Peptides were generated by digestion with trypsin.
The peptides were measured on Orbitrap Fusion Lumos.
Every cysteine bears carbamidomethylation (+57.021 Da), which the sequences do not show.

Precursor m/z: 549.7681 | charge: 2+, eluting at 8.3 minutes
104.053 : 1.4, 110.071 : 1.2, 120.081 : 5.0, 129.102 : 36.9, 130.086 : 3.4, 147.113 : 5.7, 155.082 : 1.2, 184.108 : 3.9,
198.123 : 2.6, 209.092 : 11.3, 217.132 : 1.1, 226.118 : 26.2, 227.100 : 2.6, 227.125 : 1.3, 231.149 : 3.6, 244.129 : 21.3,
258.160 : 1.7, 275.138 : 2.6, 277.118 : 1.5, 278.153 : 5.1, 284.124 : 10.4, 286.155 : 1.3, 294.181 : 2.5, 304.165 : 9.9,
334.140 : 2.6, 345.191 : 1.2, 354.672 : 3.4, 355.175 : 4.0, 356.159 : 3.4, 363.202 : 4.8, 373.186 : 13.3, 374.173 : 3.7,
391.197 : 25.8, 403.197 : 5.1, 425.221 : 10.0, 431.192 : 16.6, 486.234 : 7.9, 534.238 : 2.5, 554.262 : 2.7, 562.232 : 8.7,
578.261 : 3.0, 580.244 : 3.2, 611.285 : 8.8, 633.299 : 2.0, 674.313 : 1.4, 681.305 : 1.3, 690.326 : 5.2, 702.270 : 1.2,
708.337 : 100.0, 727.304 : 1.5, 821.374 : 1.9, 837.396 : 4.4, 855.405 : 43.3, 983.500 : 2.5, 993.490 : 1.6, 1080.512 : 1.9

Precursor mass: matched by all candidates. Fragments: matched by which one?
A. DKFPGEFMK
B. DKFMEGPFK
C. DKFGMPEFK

Which one? A, DKFPGEFMK. The counts of b and y ions that match are 13 for A, 8 for B and 8 for C.

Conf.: almost certain
Interpreted peaks: 104.05 Imm-M, 120.08 Imm-F, 129.10 y1-H2O, 130.09 y1-NH3, 147.11 y1, 155.08 int(PG), 226.12 b2-H2O, 227.10 b2-NH3, 244.13 b2, 277.12 int(EF), 278.15 y2, 284.12 int(PGE), 334.14 int(GEF), 354.67 y6^2, 363.20 a3, 373.19 b3-H2O, 374.17 b3-NH3, 391.20 b3, 425.22 y3, 431.19 int(FPGE), 554.26 y4, 562.23 int(PGEFM), 611.29 y5, 674.31 b6, 690.33 y6-H2O, 708.34 y6, 821.37 b7, 837.40 y7-H2O, 855.41 y7, 983.50 y8